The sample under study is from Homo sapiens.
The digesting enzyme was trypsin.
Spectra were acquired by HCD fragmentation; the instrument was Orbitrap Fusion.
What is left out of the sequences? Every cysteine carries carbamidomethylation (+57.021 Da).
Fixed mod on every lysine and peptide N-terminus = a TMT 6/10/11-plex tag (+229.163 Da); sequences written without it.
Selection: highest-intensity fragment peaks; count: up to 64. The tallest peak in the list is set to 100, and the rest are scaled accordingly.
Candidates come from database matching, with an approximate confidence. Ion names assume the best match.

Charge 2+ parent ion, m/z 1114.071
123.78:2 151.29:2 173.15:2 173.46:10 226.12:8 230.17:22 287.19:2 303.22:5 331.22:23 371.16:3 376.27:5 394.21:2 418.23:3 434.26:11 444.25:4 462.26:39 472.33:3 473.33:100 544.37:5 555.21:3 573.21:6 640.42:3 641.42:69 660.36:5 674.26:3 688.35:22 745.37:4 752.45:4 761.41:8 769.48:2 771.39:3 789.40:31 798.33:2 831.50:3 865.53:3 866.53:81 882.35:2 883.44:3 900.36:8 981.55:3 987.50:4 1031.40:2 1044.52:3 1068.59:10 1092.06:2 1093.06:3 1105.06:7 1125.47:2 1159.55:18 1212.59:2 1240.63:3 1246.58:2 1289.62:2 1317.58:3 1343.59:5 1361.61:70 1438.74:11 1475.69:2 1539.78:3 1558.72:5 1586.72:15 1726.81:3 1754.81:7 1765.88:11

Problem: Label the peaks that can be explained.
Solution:
mz,ion
473.33,y2
866.53,y6
1361.61,b11
641.42,y4
462.26,b2
789.40,b5
331.22,b1
688.35,b4
230.17,tag ion
1159.55,b9
1586.72,b13
1438.74,y12
434.26,a2
1765.88,y15
1068.59,y8
761.41,a5
226.12,PQ internal
1754.81,b15
1105.06,precursor-H2O^2
573.21,PTGDSD internal
1343.59,b11-H2O
303.22,a1
660.36,a4
1558.72,a13
544.37,y3
376.27,y1
752.45,y5-NH3
987.50,b7
444.25,b2-H2O
771.39,b5-H2O
1539.78,y13
1240.63,y10
1044.52,b8
1726.81,a15
981.55,y7
883.44,y15^2
371.16,PTGD internal
1246.58,b10
769.48,y5
394.21,PQPA internal

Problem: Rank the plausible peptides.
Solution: TMPETPTGDSDPQPAPK
Match confidence: 99%

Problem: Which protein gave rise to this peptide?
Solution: Sperm protein associated with the nucleus on the X chromosome B1 (SPANXB1, Q9NS25), residues 30 to 46.